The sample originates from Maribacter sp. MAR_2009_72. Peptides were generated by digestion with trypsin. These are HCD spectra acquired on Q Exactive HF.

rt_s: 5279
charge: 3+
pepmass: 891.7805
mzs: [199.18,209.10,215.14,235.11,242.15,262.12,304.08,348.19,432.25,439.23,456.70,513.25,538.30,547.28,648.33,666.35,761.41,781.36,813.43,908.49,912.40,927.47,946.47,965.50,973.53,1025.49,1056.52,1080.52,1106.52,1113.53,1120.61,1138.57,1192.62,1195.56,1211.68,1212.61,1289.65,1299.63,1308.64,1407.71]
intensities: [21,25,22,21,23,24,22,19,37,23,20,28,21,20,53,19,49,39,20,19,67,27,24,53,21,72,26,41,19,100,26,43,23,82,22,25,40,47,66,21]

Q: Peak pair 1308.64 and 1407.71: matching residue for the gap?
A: The observed gap, 99.07, agrees with the residue mass of valine (V), 99.07.

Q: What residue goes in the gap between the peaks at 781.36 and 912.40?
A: Delta = 131.04; match: methionine (M) (residue mass 131.04).

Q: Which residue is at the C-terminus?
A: R, that is, arginine.

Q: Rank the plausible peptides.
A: {"AHPDVFNMLLQVLDDGFLTDSLGR": "99%"}

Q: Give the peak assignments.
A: b2 at 209.10; LT internal at 215.14; LQ internal at 242.15; FN internal at 262.12; y4 at 432.25; b8^2+ at 456.70; b9^2+ at 513.25; y5 at 547.28; y6 at 648.33; y7 at 761.41; b7 at 781.36; y8 at 908.49; b8 at 912.40; y9 at 965.50; b9 at 1025.49; y10 at 1080.52; b10 at 1138.57; y11 at 1195.56; b22-18^2+ at 1212.61; y12 at 1308.64; y13 at 1407.71

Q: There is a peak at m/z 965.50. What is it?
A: The peak at m/z 965.50 comes from y9, that is, the last 9 residues (GFLTDSLGR), charge 1+.

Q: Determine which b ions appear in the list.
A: b2, b7, b8, b9 and b10.